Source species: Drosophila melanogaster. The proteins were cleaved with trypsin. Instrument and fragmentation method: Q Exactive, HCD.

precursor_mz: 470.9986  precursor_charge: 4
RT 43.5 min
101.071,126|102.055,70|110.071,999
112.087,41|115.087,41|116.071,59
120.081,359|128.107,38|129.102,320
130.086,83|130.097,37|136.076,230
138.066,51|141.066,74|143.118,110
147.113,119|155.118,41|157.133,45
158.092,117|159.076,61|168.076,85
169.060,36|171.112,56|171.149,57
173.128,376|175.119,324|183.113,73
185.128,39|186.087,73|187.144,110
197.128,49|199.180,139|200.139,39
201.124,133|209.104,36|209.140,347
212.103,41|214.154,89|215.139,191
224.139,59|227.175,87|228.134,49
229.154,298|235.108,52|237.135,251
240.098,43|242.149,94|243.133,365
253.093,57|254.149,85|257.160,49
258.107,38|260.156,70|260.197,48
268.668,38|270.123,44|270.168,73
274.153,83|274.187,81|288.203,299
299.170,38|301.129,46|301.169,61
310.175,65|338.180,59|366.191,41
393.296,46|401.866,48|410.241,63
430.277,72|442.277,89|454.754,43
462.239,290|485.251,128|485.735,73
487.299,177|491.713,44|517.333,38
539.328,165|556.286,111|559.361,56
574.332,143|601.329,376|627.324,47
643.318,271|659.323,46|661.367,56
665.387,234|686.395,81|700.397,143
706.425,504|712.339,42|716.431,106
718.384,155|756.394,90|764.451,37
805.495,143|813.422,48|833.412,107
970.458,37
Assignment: KAVQHAIYHDGSSGGVVR
Match probability: 0.99
Other contenders: none found
Error: +0.0 ppm; Cleavages seen: 11 of 17; Protein's organism: Drosophila melanogaster; Stretches of unproven order: K1-A2, V3-H5, A6-Y8, G15-V16
Peak assignments: 101.071 [Imm-Q], 110.071 [Imm-H], 112.087 [Imm-R-NH3], 136.076 [Imm-Y], 158.092 [y1-NH3], 175.119 [y1], 183.113 [b2-NH3], 200.139 [b2], 257.160 [y2-NH3], 274.153 [b5-NH3 2+], 274.187 [y2], 299.170 [int. AVQ], 410.241 [b4-NH3], 430.277 [y4], 485.251 [int. HAIY], 485.735 [y10 2+], 487.299 [y5], 574.332 [y6], 659.323 [y13 2+], 661.367 [y7], 718.384 [y8], 833.412 [y9], 970.458 [y10]